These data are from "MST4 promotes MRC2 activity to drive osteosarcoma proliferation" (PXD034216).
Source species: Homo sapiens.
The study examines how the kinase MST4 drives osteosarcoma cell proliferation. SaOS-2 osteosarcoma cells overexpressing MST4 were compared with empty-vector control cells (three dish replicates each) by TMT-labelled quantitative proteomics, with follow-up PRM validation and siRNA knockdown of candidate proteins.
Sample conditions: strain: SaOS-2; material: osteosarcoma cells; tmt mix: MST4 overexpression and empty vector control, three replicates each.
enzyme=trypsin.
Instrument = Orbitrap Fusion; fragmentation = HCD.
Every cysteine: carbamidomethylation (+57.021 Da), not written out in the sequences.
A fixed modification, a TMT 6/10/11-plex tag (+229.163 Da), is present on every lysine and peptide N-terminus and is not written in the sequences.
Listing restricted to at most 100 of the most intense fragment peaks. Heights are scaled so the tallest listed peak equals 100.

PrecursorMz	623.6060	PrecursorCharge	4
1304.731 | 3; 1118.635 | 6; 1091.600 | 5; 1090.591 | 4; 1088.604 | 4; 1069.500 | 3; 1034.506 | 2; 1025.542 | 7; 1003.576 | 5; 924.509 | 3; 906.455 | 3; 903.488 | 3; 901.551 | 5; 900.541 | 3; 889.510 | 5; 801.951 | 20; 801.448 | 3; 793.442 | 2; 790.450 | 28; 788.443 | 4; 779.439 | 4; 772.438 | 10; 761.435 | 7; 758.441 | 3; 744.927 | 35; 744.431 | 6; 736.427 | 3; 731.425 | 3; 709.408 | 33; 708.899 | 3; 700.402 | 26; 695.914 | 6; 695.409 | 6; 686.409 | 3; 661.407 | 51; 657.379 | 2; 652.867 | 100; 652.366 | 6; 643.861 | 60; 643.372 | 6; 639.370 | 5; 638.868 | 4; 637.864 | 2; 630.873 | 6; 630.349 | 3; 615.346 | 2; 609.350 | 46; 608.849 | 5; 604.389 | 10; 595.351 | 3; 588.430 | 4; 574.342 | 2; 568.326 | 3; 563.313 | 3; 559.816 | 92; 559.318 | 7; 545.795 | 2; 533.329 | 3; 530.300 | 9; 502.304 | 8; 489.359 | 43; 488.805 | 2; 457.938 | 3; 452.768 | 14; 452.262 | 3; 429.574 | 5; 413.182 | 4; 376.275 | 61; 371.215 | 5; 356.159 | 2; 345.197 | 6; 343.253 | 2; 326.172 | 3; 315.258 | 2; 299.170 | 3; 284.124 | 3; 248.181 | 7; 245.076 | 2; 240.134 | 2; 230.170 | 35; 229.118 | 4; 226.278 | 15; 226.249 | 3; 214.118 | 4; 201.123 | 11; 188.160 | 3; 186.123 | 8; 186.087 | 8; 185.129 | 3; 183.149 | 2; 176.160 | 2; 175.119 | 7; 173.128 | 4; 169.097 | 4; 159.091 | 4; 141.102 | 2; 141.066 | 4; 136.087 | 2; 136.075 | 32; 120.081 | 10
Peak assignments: {"376.28": "y1", "489.36": "y2", "604.39": "y3", "661.41": "y4", "790.45": "y5", "889.51": "y6", "637.86": "y10^2+", "452.77": "b4^2+", "502.30": "b5^2+", "1118.64": "b6", "559.82": "b6^2+", "609.35": "b7^2+", "1304.73": "b8", "652.87": "b8^2+", "709.41": "b9^2+", "744.93": "b10^2+", "801.95": "b11^2+", "772.44": "y5-H2O", "643.86": "b8-H2O^2+", "700.40": "b9-H2O^2+", "793.44": "b11-NH3^2+", "173.13": "int. SL-CO", "185.13": "int. LA", "186.09": "int. AN", "186.12": "int. NV-CO", "201.12": "int. SL", "214.12": "int. NV", "229.12": "int. EV", "299.17": "int. LAN", "230.17": "cleaved tag"}
Candidate peptides:
* MKGEVDVSLANVEGDLK: high, 99%
Mods: only the fixed ones; Calculated monoisotopic mass: 2490.3972 Da; Precursor mass error: -0.9 ppm; Explained intensity: 70%; Backbone bonds with an ion: 13 of 16; Protein match: Neuroblast differentiation-associated protein AHNAK (AHNAK, Q09666); Location: 3233-3249